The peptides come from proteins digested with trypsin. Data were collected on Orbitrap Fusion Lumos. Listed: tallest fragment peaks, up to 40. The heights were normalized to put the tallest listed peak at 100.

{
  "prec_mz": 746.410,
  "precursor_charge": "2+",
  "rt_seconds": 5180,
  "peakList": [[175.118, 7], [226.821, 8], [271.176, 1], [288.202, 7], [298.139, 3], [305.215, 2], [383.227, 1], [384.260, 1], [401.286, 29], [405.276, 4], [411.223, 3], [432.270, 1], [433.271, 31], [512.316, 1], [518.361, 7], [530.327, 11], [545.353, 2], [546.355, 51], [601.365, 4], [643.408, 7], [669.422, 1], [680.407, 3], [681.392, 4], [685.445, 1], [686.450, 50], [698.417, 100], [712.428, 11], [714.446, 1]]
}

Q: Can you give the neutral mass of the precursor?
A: 1490.805 Da, i.e. (m/z − 1.00728) × 2.

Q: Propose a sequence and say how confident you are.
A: [TMTpro]-QLPC[Trioxidation]PAELLR
How sure: high

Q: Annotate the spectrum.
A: y1 = 175.118, y2-17 = 271.176, y2 = 288.202, internal PAE = 298.139, intact tag = 305.215, y3-17 = 384.260, y3 = 401.286, a1 = 405.276, internal PAEL = 411.223, b1 = 433.271, y4-18 = 512.316, a2 = 518.361, y4 = 530.327, b2 = 546.355, y5 = 601.365, b3 = 643.408, y6-18 = 680.407, y6-17 = 681.392, y6 = 698.417

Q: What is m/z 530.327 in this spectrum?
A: Ion y4 is the peak at m/z 530.327: the last 4 residues (ELLR), charge 1+.

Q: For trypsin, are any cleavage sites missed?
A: No site was missed.